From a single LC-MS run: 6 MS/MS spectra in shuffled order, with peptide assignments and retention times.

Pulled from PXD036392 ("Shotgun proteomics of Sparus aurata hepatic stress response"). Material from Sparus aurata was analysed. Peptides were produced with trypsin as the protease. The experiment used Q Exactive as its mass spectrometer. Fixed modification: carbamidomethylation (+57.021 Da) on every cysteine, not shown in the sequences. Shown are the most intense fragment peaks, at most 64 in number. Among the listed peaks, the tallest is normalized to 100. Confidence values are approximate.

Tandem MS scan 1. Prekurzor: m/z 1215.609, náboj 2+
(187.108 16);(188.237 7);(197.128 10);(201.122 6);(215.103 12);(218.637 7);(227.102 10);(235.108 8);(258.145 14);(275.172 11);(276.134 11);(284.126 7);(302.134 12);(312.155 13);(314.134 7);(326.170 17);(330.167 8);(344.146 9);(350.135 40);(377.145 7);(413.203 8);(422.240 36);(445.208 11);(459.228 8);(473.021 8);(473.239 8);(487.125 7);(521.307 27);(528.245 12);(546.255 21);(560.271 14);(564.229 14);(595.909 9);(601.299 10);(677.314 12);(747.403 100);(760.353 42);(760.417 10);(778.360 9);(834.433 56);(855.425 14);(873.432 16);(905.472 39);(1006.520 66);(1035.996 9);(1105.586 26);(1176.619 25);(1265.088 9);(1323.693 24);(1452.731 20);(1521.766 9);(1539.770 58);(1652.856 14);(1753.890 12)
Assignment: DVSFDLTISEFAVTASPEVFQK, near certain
Peak labels:
(187.108 16) [a2];(188.237 7) [none];(197.128 10) [none];(201.122 6) [IS internal];(215.103 12) [b2];(218.637 7) [none];(227.102 10) [PE internal];(235.108 8) [SF internal];(258.145 14) [y2-NH3];(275.172 11) [y2];(276.134 11) [FQ internal];(284.126 7) [b3-H2O];(302.134 12) [b3];(312.155 13) [DLT-H2O internal];(314.134 7) [SPE internal];(326.170 17) [PEV internal];(330.167 8) [DLT internal];(344.146 9) [none];(350.135 40) [SFD internal];(377.145 7) [none];(413.203 8) [SPEV internal];(422.240 36) [y3];(445.208 11) [none];(459.228 8) [none];(473.021 8) [none];(473.239 8) [PEVF internal];(487.125 7) [none];(521.307 27) [y4];(528.245 12) [none];(546.255 21) [none];(560.271 14) [none];(564.229 14) [b5];(595.909 9) [none];(601.299 10) [PEVFQ internal];(677.314 12) [b6];(747.403 100) [y6];(760.353 42) [b7-H2O];(760.417 10) [none];(778.360 9) [b7];(834.433 56) [y7];(855.425 14) [none];(873.432 16) [b8-H2O];(905.472 39) [y8];(1006.520 66) [y9];(1035.996 9) [none];(1105.586 26) [y10];(1176.619 25) [y11];(1265.088 9) [none];(1323.693 24) [y12];(1452.731 20) [y13];(1521.766 9) [y14-H2O];(1539.770 58) [y14];(1652.856 14) [y15];(1753.890 12) [y16]
Elution time: 147.8 minutes

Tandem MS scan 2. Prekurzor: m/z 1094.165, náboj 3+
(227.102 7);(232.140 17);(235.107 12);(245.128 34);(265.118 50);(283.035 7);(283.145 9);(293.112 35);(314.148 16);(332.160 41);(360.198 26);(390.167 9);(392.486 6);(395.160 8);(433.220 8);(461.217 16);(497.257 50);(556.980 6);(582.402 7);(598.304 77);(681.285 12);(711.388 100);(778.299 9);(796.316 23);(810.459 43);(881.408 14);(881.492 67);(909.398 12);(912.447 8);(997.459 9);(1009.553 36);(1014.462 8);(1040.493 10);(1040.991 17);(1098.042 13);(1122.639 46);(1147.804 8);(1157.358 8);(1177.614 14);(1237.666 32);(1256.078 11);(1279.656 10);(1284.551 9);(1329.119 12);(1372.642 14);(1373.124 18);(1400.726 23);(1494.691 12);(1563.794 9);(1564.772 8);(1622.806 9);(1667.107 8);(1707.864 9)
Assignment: YEPFSFSDDIGSNNSGYYDLQAVLTHQGR, near certain
Peak labels:
(227.102 7) [EP internal];(232.140 17) [y2];(235.107 12) [FS internal];(245.128 34) [PF internal];(265.118 50) [a2];(283.035 7) [none];(283.145 9) [none];(293.112 35) [b2];(314.148 16) [PFS-H2O internal];(332.160 41) [PFS internal];(360.198 26) [y3];(390.167 9) [b3];(392.486 6) [none];(395.160 8) [none];(433.220 8) [none];(461.217 16) [none];(497.257 50) [y4];(556.980 6) [none];(582.402 7) [none];(598.304 77) [y5];(681.285 12) [PFSFSD internal];(711.388 100) [y6];(778.299 9) [none];(796.316 23) [none];(810.459 43) [y7];(881.408 14) [none];(881.492 67) [y8];(909.398 12) [none];(912.447 8) [none];(997.459 9) [none];(1009.553 36) [y9];(1014.462 8) [none];(1040.493 10) [y19 2+];(1040.991 17) [y19 2+ M+1];(1098.042 13) [none];(1122.639 46) [y10];(1147.804 8) [none];(1157.358 8) [none];(1177.614 14) [none];(1237.666 32) [y11];(1256.078 11) [none];(1279.656 10) [none];(1284.551 9) [none];(1329.119 12) [y24 2+];(1372.642 14) [y25 2+];(1373.124 18) [none];(1400.726 23) [y12];(1494.691 12) [y27 2+];(1563.794 9) [y13];(1564.772 8) [none];(1622.806 9) [none];(1667.107 8) [none];(1707.864 9) [y15]
Elution time: 141.6 minutes

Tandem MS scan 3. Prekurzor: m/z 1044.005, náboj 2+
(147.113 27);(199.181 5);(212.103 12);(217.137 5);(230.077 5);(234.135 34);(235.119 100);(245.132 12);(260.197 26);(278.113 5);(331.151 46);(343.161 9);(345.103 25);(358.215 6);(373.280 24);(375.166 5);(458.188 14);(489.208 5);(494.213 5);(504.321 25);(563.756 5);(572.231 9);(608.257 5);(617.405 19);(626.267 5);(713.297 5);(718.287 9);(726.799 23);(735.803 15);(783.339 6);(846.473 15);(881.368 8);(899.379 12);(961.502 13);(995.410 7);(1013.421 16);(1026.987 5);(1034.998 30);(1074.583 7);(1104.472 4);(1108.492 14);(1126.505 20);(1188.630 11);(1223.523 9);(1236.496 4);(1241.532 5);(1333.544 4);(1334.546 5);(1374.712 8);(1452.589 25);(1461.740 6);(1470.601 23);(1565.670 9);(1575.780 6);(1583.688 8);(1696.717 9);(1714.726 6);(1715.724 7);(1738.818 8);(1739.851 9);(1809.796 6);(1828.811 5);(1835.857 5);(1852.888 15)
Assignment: HPNYNSWNIDNDIMLIK, near certain
Peak labels:
(147.113 27) [y1];(199.181 5) [none];(212.103 12) [PN internal];(217.137 5) [IM-CO internal];(230.077 5) [DN internal];(234.135 34) [none];(235.119 100) [b2];(245.132 12) [IM internal];(260.197 26) [y2];(278.113 5) [NY internal];(331.151 46) [b3-H2O];(343.161 9) [NID internal];(345.103 25) [DND internal];(358.215 6) [IML internal];(373.280 24) [y3];(375.166 5) [PNY internal];(458.188 14) [IDND internal];(489.208 5) [PNYN internal];(494.213 5) [b4-H2O];(504.321 25) [y4];(563.756 5) [b9 2+];(572.231 9) [none];(608.257 5) [b5-H2O];(617.405 19) [y5];(626.267 5) [b5];(713.297 5) [b6];(718.287 9) [none];(726.799 23) [b12-H2O 2+];(735.803 15) [b12 2+];(783.339 6) [b13-H2O 2+];(846.473 15) [y7];(881.368 8) [b7-H2O];(899.379 12) [b7];(961.502 13) [y8];(995.410 7) [b8-H2O];(1013.421 16) [b8];(1026.987 5) [none];(1034.998 30) [precursor-H2O 2+];(1074.583 7) [y9];(1104.472 4) [none];(1108.492 14) [b9-H2O];(1126.505 20) [b9];(1188.630 11) [y10];(1223.523 9) [b10-H2O];(1236.496 4) [none];(1241.532 5) [b10];(1333.544 4) [none];(1334.546 5) [none];(1374.712 8) [y11];(1452.589 25) [b12-H2O];(1461.740 6) [y12];(1470.601 23) [b12];(1565.670 9) [b13-H2O];(1575.780 6) [y13];(1583.688 8) [b13];(1696.717 9) [b14-H2O];(1714.726 6) [b14];(1715.724 7) [b14 M+1];(1738.818 8) [none];(1739.851 9) [none];(1809.796 6) [b15-H2O];(1828.811 5) [none];(1835.857 5) [y15-NH3];(1852.888 15) [y15]
Elution time: 115.4 minutes

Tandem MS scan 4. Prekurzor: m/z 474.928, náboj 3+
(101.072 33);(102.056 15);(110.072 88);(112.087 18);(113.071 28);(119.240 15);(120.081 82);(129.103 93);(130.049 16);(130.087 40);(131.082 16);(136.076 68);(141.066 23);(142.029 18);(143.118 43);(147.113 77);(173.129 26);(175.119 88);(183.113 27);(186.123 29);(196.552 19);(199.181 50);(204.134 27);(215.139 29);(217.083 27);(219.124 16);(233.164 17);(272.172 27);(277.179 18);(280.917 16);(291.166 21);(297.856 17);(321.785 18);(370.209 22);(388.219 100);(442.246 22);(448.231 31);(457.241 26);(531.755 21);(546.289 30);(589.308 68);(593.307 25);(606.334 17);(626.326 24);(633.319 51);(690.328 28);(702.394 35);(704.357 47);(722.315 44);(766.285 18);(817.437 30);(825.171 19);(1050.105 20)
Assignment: QVQHILASASPSGK, near certain
Peak labels:
(101.072 33) [a1];(102.056 15) [none];(110.072 88) [imm. H];(112.087 18) [none];(113.071 28) [none];(119.240 15) [none];(120.081 82) [none];(129.103 93) [y1-H2O];(130.049 16) [none];(130.087 40) [y1-NH3];(131.082 16) [none];(136.076 68) [none];(141.066 23) [none];(142.029 18) [none];(143.118 43) [none];(147.113 77) [y1];(173.129 26) [none];(175.119 88) [none];(183.113 27) [none];(186.123 29) [y2-H2O];(196.552 19) [none];(199.181 50) [none];(204.134 27) [y2];(215.139 29) [none];(217.083 27) [none];(219.124 16) [none];(233.164 17) [none];(272.172 27) [none];(277.179 18) [none];(280.917 16) [none];(291.166 21) [y3];(297.856 17) [none];(321.785 18) [none];(370.209 22) [y4-H2O];(388.219 100) [y4];(442.246 22) [none];(448.231 31) [none];(457.241 26) [y5-H2O];(531.755 21) [none];(546.289 30) [y6];(589.308 68) [b5-NH3];(593.307 25) [none];(606.334 17) [b5];(626.326 24) [none];(633.319 51) [y7];(690.328 28) [none];(702.394 35) [b6-NH3];(704.357 47) [y8];(722.315 44) [none];(766.285 18) [none];(817.437 30) [y9];(825.171 19) [none];(1050.105 20) [none]
Elution time: 25.8 minutes

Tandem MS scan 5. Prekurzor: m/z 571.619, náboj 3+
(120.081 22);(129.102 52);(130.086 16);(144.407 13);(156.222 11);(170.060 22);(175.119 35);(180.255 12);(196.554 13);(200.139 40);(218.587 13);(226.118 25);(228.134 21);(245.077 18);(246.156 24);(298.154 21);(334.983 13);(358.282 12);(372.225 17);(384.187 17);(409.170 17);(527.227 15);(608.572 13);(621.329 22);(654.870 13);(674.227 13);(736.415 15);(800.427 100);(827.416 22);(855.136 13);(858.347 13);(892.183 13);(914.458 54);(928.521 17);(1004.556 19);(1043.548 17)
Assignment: EDINPTDKPSIQEAR, near certain
Peak labels:
(120.081 22) [none];(129.102 52) [none];(130.086 16) [none];(144.407 13) [none];(156.222 11) [none];(170.060 22) [none];(175.119 35) [y1];(180.255 12) [none];(196.554 13) [none];(200.139 40) [none];(218.587 13) [none];(226.118 25) [none];(228.134 21) [none];(245.077 18) [b2];(246.156 24) [y2];(298.154 21) [none];(334.983 13) [none];(358.282 12) [none];(372.225 17) [none];(384.187 17) [none];(409.170 17) [none];(527.227 15) [none];(608.572 13) [none];(621.329 22) [y11 2+];(654.870 13) [none];(674.227 13) [none];(736.415 15) [none];(800.427 100) [y7];(827.416 22) [none];(855.136 13) [none];(858.347 13) [none];(892.183 13) [none];(914.458 54) [none];(928.521 17) [y8];(1004.556 19) [none];(1043.548 17) [y9]
Elution time: 36.0 minutes

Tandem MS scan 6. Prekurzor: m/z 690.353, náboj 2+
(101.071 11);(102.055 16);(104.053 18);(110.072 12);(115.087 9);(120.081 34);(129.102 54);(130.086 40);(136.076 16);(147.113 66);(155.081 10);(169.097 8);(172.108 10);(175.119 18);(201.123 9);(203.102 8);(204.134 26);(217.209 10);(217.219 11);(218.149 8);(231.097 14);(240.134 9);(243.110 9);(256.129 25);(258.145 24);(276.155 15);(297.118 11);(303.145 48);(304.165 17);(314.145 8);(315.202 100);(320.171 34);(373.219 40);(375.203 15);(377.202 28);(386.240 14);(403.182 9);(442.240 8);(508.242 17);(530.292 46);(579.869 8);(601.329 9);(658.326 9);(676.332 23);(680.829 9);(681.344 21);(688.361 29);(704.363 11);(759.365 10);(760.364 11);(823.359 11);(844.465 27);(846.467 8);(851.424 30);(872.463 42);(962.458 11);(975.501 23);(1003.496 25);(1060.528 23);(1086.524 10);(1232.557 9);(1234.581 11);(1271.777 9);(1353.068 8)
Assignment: YRPGTTPVMTEK, near certain
Peak labels:
(101.071 11) [none];(102.055 16) [imm. E];(104.053 18) [imm. M];(110.072 12) [none];(115.087 9) [none];(120.081 34) [none];(129.102 54) [y1-H2O];(130.086 40) [y1-NH3];(136.076 16) [imm. Y];(147.113 66) [y1];(155.081 10) [none];(169.097 8) [none];(172.108 10) [none];(175.119 18) [none];(201.123 9) [none];(203.102 8) [none];(204.134 26) [none];(217.209 10) [none];(217.219 11) [none];(218.149 8) [none];(231.097 14) [none];(240.134 9) [none];(243.110 9) [none];(256.129 25) [PGT internal];(258.145 24) [y2-H2O];(276.155 15) [y2];(297.118 11) [none];(303.145 48) [b2-NH3];(304.165 17) [none];(314.145 8) [none];(315.202 100) [none];(320.171 34) [b2];(373.219 40) [none];(375.203 15) [none];(377.202 28) [y3];(386.240 14) [none];(403.182 9) [none];(442.240 8) [none];(508.242 17) [y4];(530.292 46) [none];(579.869 8) [none];(601.329 9) [none];(658.326 9) [b6-H2O];(676.332 23) [b6];(680.829 9) [none];(681.344 21) [precursor-H2O 2+];(688.361 29) [none];(704.363 11) [y6];(759.365 10) [none];(760.364 11) [none];(823.359 11) [none];(844.465 27) [a8];(846.467 8) [none];(851.424 30) [none];(872.463 42) [b8];(962.458 11) [none];(975.501 23) [a9];(1003.496 25) [b9];(1060.528 23) [y10];(1086.524 10) [b10-H2O];(1232.557 9) [none];(1234.581 11) [none];(1271.777 9) [none];(1353.068 8) [none]
Elution time: 26.0 minutes